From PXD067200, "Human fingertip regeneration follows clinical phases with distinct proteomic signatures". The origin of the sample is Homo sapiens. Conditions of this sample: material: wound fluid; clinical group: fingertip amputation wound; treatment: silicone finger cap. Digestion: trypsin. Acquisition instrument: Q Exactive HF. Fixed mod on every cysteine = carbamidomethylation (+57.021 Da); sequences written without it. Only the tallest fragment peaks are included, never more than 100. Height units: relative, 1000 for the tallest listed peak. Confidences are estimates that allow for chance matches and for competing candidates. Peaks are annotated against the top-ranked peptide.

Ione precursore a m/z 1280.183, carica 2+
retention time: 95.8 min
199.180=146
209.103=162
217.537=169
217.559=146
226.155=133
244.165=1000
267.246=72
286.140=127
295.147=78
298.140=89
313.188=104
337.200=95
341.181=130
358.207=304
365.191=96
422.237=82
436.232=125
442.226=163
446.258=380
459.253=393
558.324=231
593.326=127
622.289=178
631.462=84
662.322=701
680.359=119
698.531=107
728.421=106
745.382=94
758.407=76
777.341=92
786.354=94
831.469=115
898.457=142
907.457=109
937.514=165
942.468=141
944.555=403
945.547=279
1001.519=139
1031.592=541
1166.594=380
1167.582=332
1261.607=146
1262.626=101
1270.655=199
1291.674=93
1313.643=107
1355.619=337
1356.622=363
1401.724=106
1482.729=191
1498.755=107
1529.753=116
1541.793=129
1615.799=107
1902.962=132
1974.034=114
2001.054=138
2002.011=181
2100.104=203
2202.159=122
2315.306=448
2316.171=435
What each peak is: nothing assigned
Likeliest peptide: no confident match